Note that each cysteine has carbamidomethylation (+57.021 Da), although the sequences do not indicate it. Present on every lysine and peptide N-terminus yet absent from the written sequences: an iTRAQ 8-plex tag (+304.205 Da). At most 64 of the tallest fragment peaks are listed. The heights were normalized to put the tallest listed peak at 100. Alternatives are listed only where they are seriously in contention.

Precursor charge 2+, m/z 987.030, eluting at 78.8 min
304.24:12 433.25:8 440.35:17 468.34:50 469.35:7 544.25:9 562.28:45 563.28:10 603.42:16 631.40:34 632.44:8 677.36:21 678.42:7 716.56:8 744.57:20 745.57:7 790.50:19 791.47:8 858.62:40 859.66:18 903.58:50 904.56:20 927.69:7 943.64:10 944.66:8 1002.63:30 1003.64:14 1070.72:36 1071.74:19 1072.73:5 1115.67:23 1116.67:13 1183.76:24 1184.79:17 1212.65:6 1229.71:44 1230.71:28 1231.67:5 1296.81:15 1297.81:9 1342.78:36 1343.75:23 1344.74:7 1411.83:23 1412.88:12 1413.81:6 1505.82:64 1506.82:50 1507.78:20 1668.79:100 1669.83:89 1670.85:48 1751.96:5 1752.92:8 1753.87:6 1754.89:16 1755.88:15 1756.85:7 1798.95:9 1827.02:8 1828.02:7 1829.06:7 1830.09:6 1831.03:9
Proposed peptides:
1) YYLNLVLIDEEER [99%]
Mods: only the fixed ones | Intensity explained: 71% | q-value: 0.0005 | From protein: Similar to Vacuolar protein sorting 26 homolog (VPS26 protein homolog), isoform CRA_a (Vps26b, M0R4K2) | Measured neutral mass: 1972.045 Da | Residues whose order the peaks leave open: none
Interpreted peaks: y2 304.24, y3 433.25, a1 440.35, b1 468.34, b1 M+1 469.35, y4-H2O 544.25, y4 562.28, y4 M+1 563.28, a2 603.42, b2 631.40, b2 M+1 632.44, y5 677.36, y5 M+1 678.42, a3 716.56, b3 744.57, b3 M+1 745.57, y6 790.50, y6 M+1 791.47, b4 858.62, b4 M+1 859.66, y7 903.58, y7 M+1 904.56, a5 943.64, y8 1002.63, y8 M+1 1003.64, b6 1070.72, b6 M+1 1071.74, y9 1115.67, y9 M+1 1116.67, b7 1183.76, b7 M+1 1184.79, y10-NH3 1212.65, y10 1229.71, y10 M+1 1230.71, b8 1296.81, b8 M+1 1297.81, y11 1342.78, y11 M+1 1343.75, b9 1411.83, b9 M+1 1412.88, y12 1505.82, y12 M+1 1506.82, b12 1798.95

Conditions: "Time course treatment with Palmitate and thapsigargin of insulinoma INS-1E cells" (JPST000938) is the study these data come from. Derived from Rattus rattus. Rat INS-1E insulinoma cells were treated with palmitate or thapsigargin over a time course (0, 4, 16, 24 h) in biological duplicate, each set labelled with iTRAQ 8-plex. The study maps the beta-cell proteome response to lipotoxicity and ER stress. The sample: material: INS-1E insulinoma cells; strain: INS-1E. The digestion used trypsin. Data were collected with CID fragmentation on LTQ Orbitrap Velos. Expect fragment mass errors of up to 0.5 m/z.